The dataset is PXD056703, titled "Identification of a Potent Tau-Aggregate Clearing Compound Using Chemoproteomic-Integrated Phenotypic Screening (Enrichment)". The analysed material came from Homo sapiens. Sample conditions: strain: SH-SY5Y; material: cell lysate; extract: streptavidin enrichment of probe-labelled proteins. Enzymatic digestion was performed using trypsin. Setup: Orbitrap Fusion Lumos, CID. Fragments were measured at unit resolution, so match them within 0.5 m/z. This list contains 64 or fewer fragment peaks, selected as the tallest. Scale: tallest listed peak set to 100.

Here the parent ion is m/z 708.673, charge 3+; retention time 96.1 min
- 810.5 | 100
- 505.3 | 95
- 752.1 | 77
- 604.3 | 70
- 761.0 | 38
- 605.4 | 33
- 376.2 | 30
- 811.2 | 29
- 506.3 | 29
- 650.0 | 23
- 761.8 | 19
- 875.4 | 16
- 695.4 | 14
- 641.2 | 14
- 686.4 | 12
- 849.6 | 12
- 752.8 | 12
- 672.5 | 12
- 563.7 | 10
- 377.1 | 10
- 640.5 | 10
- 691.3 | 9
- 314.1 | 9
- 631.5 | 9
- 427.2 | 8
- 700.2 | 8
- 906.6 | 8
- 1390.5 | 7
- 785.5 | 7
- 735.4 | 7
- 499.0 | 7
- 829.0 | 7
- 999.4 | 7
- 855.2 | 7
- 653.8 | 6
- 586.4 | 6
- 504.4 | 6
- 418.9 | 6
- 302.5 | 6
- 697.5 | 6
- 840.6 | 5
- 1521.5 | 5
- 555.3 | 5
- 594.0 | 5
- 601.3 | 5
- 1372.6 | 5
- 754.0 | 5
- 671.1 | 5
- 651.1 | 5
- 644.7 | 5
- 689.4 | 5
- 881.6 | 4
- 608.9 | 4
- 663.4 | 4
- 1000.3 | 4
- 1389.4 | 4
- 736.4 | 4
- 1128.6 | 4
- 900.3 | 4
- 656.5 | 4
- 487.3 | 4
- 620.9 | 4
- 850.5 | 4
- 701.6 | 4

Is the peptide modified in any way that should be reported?
Yes, namely carbamidomethylation on C11 and a TMT 6/10/11-plex tag on K16.

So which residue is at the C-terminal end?
Lysine [K].

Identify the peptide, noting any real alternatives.
1) DVVIQDDDVEC(+57.02)TMVEK(+229.16) (confidence 0.99)

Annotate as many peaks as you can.
ion	m/z
b3+	314.1
y1+	376.2
y1+ 13C	377.1
y5++	418.9
b4+	427.2
y2-H2O+	487.3
y2+	505.3
y2+ 13C	506.3
b5+	555.3
y3-H2O+	586.4
y3+	604.3
y3+ 13C	605.4
b11++	644.7
b12-H2O++	686.4
b12++	695.4
y4+	735.4
y4+ 13C	736.4
b13-H2O++	752.1
b13++	761.0
b14++	810.5
y12++	849.6
b8+	900.3
b9+	999.4
b9+ 13C	1000.3
b10+	1128.6
b12+	1389.4

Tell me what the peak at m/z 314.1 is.
You are looking at b3+ at m/z 314.1, which corresponds to the first 3 residues (DVV), charge 1+.